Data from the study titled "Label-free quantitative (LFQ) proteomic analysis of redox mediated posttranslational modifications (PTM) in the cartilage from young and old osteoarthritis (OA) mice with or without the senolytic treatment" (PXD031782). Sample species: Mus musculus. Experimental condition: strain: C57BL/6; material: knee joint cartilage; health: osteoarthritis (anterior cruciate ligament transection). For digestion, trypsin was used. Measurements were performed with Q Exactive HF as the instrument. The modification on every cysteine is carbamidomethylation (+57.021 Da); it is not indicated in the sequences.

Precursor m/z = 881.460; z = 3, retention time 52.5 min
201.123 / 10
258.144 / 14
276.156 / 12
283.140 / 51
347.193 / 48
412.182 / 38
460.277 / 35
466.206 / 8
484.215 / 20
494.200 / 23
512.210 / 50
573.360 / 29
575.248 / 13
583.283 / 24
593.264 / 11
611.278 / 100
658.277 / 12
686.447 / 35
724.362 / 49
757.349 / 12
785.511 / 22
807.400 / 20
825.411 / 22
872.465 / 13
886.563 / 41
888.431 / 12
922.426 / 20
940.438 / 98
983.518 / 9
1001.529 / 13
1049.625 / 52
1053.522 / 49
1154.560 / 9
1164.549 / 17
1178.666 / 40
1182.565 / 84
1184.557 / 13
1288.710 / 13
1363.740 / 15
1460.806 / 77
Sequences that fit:
1. DATSHVLTDLEPGQEYTVLLIAEK (prob. 99%)
Mods: none; Elemental formula: C117H188N28O41; Calculated monoisotopic mass: 2641.3487 Da; Cleavages seen: 17 of 23; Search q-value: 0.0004; Protein: Tenascin (Tnc, Q80YX1); Protein positions: 1034-1057
Matched peaks:
276.156: y2
347.193: y3
460.277: y4
573.360: y5
686.447: y6
785.511: y7
886.563: y8
1049.625: y9
1178.666: y10
1363.740: y12
1460.806: y13
512.210: b5
611.278: b6
724.362: b7
825.411: b8
940.438: b9
1053.522: b10
1182.565: b11
258.144: y2-H2O
1288.710: y11-H2O
494.200: b5-H2O
593.264: b6-H2O
807.400: b8-H2O
922.426: b9-H2O
1164.549: b11-H2O
484.215: a5
583.283: a6
201.123: TV internal
283.140: PGQ internal
412.182: EPGQ internal
575.248: PGQEY internal